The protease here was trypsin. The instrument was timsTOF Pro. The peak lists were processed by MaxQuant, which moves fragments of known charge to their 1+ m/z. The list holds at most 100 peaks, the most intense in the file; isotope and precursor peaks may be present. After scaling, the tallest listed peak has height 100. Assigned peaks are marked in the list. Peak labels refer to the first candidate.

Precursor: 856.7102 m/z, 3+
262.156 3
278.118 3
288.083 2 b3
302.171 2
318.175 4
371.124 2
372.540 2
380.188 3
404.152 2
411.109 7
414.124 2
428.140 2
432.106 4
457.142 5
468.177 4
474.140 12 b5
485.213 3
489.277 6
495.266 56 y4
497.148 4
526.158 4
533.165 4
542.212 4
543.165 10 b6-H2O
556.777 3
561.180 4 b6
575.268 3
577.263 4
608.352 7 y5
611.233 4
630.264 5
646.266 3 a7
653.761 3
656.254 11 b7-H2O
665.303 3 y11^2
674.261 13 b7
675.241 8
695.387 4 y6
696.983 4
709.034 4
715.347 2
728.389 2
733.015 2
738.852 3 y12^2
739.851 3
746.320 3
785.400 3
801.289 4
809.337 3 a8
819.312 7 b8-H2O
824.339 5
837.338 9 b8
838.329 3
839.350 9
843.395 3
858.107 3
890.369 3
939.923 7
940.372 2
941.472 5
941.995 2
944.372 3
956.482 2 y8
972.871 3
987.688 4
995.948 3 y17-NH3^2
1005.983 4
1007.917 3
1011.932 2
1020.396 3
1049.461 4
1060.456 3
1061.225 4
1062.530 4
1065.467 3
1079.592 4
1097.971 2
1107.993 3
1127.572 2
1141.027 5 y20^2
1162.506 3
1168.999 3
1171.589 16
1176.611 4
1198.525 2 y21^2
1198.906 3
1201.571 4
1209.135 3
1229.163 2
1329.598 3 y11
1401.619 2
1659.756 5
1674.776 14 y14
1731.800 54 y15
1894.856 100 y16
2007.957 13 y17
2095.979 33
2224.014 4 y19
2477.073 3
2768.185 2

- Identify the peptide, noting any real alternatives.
  GDDGESIYGPTFEDENFSIPHNK - high